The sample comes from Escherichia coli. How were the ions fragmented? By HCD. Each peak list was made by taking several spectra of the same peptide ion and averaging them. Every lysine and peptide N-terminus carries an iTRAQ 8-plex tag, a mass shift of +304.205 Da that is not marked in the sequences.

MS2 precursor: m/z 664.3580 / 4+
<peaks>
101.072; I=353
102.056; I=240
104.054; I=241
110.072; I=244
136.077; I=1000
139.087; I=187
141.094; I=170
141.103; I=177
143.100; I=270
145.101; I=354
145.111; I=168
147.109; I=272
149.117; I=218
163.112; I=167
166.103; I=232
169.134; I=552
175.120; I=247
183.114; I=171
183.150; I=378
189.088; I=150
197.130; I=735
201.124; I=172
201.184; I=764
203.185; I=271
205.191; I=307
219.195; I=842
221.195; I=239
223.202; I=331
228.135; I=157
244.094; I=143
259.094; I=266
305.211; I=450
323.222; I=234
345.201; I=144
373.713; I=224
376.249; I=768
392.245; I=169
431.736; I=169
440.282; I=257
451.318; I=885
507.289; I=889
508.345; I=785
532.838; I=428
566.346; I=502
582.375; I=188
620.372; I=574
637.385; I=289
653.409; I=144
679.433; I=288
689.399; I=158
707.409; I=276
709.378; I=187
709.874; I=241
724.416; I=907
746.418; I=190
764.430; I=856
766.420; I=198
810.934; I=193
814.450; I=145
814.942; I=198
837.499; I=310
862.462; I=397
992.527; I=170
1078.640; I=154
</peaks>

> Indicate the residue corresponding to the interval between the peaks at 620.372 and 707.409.
Subtraction gives 87.037, which matches the residue mass of serine (S) (87.032).

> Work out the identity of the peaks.
451.318  y1 +K
508.345  y2 +G
637.385  y3 +E
724.416  y4 +S
837.499  y5 +I
1078.640  y8 +GAL
376.249  b1 +A
507.289  b2 +M
620.372  b3 +L
707.409  b4 +S
764.430  b5 +G
992.527  b7 +PM
766.420  y12-NH3++
689.399  b4-H2O
746.418  b5-H2O
228.135  internal VGA
101.072  immonium Q
102.056  immonium E
104.054  immonium M
305.211  whole tag

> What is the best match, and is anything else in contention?
  AMLSGPMGGDQQVGALISEGK - very high, 99%

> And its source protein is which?
Methylglyoxal synthase (mgsA, P0A731), residues 62 to 82.